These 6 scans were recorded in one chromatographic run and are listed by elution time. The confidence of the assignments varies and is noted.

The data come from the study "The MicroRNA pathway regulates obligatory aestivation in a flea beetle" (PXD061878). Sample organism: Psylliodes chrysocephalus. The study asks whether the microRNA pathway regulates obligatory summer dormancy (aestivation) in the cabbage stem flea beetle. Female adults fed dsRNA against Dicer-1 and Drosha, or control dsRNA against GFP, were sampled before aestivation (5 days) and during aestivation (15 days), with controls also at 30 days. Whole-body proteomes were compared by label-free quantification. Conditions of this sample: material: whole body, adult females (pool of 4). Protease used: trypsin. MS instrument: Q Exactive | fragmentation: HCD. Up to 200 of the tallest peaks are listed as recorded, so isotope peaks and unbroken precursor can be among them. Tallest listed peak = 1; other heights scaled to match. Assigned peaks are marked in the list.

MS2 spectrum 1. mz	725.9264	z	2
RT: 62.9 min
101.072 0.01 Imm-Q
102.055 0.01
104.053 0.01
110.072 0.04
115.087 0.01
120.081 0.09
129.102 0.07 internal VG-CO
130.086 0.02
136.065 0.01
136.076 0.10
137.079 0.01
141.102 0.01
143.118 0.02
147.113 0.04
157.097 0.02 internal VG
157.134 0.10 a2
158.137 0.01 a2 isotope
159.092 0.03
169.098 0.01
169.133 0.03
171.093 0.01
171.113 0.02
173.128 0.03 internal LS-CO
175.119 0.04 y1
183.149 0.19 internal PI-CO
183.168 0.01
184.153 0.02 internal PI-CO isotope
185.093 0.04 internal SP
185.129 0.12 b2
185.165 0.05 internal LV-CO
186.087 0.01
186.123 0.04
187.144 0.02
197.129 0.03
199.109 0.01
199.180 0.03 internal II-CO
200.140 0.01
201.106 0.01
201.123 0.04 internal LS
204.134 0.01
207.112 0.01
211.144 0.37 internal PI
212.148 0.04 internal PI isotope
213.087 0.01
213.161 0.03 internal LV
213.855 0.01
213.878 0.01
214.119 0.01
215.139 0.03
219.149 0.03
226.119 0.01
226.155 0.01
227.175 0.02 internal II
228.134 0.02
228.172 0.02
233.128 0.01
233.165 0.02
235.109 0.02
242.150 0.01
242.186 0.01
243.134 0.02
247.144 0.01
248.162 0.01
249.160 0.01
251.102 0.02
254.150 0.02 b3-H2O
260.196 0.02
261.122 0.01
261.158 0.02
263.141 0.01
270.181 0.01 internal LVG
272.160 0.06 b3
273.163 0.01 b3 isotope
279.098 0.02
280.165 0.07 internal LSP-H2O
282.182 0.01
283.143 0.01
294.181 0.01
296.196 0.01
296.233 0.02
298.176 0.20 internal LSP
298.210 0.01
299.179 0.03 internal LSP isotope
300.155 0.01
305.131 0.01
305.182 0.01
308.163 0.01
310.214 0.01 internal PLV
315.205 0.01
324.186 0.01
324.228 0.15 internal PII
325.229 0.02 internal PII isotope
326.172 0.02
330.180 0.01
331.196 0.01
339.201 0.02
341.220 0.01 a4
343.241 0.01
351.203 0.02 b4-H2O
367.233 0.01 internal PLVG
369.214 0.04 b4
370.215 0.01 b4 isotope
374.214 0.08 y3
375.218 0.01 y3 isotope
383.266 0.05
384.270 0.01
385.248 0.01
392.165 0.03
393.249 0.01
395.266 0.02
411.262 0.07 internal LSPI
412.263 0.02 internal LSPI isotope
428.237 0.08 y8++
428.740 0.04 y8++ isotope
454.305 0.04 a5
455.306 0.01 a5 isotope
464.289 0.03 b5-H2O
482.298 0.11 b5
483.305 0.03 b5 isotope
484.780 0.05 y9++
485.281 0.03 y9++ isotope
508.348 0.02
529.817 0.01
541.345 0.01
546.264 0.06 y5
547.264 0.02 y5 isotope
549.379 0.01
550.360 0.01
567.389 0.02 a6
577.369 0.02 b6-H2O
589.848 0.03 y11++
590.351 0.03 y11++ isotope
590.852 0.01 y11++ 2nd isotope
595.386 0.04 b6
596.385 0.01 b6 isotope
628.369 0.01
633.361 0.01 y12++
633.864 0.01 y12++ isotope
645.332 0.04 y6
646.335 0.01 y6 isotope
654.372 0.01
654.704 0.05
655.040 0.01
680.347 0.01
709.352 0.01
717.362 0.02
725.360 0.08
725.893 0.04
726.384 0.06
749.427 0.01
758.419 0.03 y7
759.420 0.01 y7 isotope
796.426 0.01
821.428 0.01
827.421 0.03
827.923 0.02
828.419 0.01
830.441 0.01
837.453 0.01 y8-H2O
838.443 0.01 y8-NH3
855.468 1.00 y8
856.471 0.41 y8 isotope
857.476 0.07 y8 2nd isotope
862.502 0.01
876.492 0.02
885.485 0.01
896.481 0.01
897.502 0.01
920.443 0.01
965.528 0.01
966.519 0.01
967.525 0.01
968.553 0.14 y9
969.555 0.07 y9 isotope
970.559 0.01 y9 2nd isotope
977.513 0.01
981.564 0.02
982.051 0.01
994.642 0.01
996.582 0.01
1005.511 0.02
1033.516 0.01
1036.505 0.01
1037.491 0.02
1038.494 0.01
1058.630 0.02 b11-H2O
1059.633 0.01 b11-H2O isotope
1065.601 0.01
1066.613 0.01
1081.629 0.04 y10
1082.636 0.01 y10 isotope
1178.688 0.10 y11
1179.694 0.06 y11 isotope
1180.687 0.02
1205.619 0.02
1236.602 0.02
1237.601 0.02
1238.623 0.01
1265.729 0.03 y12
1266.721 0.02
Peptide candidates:
- ALSPIIPLVGDAQR picked at isotope +1 (99%)
Modifications: none
Formula: C65H112N18O19
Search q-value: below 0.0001
Order taken from the database: A1-L2, G10-D11, A12-Q13

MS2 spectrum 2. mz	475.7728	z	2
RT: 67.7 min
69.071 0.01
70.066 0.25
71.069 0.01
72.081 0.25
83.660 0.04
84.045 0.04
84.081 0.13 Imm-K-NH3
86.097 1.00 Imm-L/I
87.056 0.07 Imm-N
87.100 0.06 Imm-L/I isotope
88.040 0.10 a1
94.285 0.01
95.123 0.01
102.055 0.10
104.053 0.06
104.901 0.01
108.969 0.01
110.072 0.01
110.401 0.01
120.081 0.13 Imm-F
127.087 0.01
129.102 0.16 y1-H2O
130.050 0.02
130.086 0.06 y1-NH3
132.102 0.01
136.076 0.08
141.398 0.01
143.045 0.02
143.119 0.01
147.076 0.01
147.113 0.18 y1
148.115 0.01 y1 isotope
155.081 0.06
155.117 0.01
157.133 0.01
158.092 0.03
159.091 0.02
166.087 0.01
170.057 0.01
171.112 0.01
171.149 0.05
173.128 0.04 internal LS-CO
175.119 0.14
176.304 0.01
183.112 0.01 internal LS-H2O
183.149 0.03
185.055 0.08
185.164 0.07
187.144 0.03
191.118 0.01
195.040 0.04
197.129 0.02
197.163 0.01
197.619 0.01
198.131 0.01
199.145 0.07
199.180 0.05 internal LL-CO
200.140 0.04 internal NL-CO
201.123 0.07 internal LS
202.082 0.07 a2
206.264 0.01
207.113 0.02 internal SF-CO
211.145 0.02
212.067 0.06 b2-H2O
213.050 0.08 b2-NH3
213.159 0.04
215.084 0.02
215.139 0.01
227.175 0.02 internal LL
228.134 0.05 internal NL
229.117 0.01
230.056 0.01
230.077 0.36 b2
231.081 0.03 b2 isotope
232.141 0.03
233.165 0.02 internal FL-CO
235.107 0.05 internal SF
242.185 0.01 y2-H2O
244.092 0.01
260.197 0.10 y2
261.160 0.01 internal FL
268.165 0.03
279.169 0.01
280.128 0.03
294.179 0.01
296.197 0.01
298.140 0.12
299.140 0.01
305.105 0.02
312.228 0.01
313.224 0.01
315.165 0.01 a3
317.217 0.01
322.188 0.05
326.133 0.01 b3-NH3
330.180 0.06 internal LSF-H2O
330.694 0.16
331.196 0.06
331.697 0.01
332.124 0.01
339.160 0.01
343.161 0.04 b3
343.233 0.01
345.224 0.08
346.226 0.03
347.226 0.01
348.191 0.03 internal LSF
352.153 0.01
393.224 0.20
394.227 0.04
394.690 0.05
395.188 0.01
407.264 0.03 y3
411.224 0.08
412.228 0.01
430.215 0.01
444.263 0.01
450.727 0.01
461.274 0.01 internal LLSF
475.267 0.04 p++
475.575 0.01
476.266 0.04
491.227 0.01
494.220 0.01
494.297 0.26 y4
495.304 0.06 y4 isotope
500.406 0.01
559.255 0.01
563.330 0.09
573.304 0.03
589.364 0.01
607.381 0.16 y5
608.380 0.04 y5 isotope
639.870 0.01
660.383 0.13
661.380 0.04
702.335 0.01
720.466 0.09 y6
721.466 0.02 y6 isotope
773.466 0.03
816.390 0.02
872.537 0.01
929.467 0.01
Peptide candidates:
- DNLLSFLK picked at isotope +1 (99%)
Modifications: none
Formula: C44H72N10O13
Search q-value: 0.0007
Order taken from the database: D1-N2

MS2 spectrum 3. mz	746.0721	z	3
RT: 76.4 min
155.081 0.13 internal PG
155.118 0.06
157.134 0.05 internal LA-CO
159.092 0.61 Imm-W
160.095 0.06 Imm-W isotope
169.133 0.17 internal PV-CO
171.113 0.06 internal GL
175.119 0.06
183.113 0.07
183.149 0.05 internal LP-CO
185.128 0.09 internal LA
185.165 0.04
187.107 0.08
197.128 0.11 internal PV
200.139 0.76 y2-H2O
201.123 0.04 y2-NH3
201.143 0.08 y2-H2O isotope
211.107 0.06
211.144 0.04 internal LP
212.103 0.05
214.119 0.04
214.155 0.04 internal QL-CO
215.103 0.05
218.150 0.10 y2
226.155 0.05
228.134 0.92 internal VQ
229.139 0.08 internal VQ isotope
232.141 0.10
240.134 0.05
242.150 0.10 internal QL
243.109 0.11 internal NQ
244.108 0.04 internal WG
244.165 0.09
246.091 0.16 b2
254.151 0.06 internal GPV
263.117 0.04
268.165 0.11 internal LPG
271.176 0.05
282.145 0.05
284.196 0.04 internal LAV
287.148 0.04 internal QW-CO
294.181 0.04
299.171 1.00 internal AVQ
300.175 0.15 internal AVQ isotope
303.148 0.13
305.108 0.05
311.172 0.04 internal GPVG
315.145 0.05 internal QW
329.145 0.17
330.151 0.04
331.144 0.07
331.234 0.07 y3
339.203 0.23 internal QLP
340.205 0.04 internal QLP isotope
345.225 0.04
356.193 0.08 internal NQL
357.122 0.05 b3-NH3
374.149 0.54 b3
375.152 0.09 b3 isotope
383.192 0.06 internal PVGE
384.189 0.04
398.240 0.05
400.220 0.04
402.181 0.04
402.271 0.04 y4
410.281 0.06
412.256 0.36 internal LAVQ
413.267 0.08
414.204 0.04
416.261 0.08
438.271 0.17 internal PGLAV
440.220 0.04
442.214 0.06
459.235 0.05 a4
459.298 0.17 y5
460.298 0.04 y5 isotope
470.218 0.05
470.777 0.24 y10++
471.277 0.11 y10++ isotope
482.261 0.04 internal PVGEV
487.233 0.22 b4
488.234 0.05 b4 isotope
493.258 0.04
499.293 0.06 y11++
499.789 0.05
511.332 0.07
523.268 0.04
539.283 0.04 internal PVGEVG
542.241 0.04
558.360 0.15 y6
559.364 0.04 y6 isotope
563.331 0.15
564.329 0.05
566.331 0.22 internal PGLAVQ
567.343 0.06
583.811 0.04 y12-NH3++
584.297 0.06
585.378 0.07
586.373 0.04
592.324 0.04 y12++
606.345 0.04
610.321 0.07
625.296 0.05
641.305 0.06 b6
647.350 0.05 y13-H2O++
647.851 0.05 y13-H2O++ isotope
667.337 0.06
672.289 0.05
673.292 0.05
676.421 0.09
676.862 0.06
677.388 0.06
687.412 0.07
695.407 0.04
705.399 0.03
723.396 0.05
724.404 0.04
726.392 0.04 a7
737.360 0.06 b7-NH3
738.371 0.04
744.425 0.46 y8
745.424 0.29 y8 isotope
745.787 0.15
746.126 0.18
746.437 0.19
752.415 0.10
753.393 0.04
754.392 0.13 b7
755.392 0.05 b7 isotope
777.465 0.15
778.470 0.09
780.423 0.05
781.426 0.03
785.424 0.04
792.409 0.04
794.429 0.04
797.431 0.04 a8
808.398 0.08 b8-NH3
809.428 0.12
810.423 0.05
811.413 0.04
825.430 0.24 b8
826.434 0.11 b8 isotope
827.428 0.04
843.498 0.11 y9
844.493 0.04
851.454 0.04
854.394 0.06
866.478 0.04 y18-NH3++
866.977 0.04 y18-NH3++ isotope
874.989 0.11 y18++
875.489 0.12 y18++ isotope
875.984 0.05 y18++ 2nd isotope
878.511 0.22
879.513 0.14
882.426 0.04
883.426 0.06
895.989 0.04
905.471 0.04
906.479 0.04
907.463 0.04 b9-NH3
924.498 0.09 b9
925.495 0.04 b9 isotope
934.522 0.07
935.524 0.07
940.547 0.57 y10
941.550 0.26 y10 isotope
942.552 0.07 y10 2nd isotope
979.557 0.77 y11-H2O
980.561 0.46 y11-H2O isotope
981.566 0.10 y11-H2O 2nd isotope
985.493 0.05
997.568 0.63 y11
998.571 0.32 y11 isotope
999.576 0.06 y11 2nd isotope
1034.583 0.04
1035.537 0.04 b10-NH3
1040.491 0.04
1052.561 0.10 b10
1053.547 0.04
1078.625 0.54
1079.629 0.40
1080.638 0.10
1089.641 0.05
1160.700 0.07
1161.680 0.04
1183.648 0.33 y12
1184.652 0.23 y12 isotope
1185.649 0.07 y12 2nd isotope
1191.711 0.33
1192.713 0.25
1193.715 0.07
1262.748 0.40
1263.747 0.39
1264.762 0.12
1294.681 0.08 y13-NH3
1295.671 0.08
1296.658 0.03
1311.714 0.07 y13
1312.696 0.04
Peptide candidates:
- MNQLPGLAVQWGPVGEVGALAK picked at isotope +1 (99%)
Modifications: none
Formula: C101H163N27O28S
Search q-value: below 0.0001
Order taken from the database: M1-N2, P5-G6, G15-E16, A21-K22

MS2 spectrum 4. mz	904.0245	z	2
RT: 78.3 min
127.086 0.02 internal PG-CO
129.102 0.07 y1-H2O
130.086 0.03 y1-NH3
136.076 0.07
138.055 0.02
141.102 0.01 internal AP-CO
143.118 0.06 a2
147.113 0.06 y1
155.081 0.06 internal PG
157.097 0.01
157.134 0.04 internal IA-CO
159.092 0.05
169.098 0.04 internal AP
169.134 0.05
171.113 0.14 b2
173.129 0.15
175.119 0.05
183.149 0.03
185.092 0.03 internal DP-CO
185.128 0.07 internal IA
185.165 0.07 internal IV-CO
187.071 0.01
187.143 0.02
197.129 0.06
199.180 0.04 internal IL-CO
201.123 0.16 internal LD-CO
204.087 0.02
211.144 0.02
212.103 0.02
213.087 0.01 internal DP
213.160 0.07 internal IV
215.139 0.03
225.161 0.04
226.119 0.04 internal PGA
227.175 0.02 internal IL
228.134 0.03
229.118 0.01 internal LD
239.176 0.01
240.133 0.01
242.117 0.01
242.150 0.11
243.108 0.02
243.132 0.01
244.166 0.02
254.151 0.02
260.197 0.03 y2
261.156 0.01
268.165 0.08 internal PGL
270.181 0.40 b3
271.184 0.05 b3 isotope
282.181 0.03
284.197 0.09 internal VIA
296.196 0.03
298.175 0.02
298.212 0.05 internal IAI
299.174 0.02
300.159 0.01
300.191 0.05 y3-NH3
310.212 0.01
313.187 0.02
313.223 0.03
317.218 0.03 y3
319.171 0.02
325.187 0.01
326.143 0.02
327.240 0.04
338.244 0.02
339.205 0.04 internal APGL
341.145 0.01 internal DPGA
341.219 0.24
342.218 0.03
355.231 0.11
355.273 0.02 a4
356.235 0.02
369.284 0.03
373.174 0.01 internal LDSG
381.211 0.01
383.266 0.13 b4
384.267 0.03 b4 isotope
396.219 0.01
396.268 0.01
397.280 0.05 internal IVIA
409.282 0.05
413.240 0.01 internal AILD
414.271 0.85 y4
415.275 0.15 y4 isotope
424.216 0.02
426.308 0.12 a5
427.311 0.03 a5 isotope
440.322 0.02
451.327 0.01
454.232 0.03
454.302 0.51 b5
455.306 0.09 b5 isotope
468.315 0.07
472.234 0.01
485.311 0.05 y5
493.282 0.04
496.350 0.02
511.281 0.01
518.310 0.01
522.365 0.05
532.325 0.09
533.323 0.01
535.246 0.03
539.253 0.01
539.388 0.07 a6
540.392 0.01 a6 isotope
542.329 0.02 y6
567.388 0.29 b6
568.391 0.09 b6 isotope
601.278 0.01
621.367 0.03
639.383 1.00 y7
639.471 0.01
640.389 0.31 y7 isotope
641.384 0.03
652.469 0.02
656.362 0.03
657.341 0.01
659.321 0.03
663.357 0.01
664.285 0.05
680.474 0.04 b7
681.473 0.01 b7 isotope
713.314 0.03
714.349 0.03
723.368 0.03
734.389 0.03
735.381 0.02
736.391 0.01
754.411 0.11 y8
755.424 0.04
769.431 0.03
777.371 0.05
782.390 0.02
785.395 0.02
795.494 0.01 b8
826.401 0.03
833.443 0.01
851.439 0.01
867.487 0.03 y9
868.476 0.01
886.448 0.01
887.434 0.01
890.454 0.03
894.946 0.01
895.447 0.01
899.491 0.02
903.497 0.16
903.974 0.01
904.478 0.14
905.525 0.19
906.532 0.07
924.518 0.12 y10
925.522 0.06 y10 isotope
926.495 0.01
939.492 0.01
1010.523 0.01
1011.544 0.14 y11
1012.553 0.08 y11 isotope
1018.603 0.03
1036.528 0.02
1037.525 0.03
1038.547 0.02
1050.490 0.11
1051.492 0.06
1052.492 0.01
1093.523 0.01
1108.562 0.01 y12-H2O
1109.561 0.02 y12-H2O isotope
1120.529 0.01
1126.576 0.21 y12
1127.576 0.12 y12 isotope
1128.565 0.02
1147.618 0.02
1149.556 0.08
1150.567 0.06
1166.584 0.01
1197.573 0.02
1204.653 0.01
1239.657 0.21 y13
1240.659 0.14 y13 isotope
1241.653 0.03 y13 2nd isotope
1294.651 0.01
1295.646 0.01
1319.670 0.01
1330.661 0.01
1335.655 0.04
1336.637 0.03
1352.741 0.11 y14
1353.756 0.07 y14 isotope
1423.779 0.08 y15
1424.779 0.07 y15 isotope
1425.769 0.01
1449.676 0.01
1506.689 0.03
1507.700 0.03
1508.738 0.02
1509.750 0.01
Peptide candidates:
- GIVIAILDSGIDPGAPGLK picked at isotope +1 (99%)
Modifications: none
Formula: C82H140N20O25
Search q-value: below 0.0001
Order taken from the database: G1-I2

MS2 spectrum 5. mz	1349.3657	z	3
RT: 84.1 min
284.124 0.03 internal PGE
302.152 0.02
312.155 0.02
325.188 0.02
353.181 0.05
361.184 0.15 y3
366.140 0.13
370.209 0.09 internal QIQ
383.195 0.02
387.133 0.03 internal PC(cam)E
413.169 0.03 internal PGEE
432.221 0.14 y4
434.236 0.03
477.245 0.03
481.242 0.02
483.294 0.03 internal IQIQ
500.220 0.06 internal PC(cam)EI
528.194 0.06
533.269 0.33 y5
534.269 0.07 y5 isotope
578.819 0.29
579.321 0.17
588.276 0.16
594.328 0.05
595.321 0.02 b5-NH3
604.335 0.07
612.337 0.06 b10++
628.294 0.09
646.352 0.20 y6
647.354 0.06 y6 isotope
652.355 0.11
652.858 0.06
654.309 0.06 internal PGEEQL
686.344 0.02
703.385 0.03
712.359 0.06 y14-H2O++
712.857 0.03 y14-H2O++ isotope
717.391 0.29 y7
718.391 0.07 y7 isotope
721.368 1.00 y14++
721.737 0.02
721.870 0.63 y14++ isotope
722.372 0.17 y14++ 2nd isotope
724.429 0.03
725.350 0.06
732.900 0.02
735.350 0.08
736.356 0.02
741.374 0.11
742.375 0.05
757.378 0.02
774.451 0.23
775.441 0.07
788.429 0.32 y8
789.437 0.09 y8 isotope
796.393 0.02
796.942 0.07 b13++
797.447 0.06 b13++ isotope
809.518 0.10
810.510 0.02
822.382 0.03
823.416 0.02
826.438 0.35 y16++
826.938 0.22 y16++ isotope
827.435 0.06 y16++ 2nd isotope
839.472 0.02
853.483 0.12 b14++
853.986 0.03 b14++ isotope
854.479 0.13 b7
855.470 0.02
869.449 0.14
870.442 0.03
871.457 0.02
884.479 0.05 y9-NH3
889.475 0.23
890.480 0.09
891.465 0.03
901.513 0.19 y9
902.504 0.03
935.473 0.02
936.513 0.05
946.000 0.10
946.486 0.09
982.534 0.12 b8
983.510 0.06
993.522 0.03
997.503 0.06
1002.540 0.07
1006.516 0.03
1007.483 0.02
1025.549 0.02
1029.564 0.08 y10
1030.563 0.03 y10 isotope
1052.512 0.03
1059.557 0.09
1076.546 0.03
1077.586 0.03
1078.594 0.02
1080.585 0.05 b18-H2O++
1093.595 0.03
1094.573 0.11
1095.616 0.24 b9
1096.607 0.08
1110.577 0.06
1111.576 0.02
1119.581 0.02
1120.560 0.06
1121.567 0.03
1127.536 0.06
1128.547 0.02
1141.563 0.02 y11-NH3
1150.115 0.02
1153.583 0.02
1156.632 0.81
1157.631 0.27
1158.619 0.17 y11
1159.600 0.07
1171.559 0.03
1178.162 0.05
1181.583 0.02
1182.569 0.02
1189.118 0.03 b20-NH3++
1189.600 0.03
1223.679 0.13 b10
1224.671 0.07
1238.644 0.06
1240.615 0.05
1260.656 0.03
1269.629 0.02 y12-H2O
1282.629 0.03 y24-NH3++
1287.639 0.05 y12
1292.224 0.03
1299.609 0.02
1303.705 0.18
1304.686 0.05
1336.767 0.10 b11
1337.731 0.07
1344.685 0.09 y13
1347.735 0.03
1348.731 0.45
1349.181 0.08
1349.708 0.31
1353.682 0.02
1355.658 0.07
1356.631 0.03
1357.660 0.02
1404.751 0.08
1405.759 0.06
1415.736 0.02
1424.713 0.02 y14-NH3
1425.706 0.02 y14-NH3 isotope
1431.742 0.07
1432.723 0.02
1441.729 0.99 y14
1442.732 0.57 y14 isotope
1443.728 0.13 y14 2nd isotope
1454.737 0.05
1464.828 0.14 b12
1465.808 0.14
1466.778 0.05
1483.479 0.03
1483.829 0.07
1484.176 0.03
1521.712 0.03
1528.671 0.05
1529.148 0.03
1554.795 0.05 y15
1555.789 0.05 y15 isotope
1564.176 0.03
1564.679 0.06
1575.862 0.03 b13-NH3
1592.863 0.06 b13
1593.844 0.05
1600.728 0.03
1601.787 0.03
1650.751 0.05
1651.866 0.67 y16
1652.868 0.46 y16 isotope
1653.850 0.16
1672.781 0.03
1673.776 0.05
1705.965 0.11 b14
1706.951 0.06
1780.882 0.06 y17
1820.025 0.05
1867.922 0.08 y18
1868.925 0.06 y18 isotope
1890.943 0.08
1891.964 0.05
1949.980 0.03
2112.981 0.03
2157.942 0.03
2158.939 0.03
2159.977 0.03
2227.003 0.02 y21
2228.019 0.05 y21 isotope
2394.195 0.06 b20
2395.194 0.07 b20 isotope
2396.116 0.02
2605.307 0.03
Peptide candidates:
- ILKPC(cam)EIQIQLQQILDDESEPLPGEEQLAALTAGER picked at isotope +1 (99%)
Modifications: carbamidomethylation on C5
Formula: C175H290N46O61S
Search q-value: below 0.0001
Order taken from the database: I1-I7, D16-E18, G34-R36

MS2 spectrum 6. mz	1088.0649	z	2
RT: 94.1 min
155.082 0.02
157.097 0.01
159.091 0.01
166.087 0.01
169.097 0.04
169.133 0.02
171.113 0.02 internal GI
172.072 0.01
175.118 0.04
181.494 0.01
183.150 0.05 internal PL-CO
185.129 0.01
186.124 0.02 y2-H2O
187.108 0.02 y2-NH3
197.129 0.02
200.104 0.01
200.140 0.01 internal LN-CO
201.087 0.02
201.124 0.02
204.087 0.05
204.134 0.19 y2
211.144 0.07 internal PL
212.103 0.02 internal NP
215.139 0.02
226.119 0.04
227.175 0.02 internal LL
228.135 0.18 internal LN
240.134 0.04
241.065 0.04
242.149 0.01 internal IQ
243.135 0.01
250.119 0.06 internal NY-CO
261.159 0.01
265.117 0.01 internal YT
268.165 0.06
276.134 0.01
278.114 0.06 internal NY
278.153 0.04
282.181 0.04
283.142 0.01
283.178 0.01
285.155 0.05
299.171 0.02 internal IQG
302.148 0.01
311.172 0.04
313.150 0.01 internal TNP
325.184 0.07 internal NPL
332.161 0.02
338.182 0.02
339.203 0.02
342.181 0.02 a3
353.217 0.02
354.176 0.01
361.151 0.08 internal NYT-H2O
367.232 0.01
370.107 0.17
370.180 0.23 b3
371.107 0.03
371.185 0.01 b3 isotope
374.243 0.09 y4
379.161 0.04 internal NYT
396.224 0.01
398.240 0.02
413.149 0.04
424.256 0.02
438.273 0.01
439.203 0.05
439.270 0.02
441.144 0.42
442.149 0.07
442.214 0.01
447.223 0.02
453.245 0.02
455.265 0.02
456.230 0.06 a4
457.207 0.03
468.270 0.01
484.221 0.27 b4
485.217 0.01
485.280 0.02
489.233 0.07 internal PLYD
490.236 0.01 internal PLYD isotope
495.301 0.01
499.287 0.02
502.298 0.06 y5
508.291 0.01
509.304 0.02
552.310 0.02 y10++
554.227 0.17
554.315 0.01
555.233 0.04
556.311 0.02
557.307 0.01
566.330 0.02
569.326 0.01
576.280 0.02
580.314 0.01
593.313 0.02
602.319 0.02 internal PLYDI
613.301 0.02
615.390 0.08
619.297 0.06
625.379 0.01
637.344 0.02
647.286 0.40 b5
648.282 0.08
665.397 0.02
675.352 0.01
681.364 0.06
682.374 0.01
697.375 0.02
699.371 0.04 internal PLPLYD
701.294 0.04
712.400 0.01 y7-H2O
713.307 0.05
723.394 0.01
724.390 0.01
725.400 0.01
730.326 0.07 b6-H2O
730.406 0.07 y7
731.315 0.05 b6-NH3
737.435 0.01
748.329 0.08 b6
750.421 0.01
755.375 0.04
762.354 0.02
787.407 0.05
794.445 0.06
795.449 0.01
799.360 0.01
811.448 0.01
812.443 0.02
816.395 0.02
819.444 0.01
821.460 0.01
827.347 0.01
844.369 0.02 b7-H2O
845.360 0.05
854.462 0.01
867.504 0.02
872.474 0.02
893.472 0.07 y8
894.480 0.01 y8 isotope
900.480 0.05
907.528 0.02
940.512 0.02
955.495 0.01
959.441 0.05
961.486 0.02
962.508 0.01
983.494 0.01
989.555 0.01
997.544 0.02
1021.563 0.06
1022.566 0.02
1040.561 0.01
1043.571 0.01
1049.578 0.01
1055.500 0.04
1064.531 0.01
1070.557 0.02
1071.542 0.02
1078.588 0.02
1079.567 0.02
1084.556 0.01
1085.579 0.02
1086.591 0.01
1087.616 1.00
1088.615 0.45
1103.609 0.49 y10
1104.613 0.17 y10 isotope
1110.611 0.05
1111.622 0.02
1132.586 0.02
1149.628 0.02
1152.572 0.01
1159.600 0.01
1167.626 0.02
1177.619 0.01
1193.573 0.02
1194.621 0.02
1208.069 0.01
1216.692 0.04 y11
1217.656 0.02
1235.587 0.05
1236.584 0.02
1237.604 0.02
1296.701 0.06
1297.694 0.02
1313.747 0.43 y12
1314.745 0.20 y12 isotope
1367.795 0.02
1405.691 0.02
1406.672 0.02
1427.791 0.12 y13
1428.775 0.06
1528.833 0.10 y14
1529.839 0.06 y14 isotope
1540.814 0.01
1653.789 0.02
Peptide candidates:
- C(pyrocam)LLNYTNPLPLYDIQGIGK (70%)